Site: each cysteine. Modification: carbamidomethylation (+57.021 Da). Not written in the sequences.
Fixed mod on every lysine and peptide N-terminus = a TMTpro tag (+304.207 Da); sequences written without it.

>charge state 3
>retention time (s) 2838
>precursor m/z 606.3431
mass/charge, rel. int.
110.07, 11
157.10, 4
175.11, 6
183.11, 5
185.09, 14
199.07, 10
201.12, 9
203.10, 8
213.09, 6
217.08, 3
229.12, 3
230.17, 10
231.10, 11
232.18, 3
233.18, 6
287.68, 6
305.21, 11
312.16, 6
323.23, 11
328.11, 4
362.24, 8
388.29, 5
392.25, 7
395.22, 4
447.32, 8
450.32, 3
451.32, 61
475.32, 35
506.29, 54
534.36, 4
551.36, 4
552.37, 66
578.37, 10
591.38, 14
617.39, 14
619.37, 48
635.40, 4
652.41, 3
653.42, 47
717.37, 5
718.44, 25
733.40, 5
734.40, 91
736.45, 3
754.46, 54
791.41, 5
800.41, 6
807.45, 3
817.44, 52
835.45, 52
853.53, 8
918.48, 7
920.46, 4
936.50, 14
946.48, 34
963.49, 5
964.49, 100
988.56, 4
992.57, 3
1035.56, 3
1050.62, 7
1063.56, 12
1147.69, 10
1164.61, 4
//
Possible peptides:
* SNLDTEVTTTK	almost certain
Calculated mass: 1816.0075 Da
Error: -0.0 ppm
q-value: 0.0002
Taxon: Rattus norvegicus
Precursor neutral mass: 1816.007 Da
Peaks accounted for: y1 at 451.32; y2 at 552.37; y3 at 653.42; y4 at 754.46; y5 at 853.53; b1 at 392.25; b2 at 506.29; b3 at 619.37; b4 at 734.40; b5 at 835.45; b6 at 964.49; b7 at 1063.56; b8 at 1164.61; y2-H2O at 534.36; y3-H2O at 635.40; y4-H2O at 736.45; b4-NH3 at 717.37; b5-H2O at 817.44; b6-H2O at 946.48; a3 at 591.38; a6 at 936.50; a7 at 1035.56; internal-TT-CO at 175.11; internal-VT-H2O at 183.11; internal-TT-H2O at 185.09; internal-DT-H2O at 199.07; internal-VT at 201.12; internal-TT at 203.10; internal-TE-H2O at 213.09; internal-DT at 217.08; internal-LD at 229.12; internal-TE at 231.10; cleaved tag at 305.21

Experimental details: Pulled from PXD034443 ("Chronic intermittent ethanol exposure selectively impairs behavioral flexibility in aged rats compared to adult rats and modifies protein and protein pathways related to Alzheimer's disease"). Source species: Rattus norvegicus. Experimental condition: material: hippocampus; time: aged (70 weeks old at start); tmt mix: ethanol gavage and water gavage rats; fraction: 20. Protein cleavage by trypsin. What were the spectra measured on? Q Exactive HF.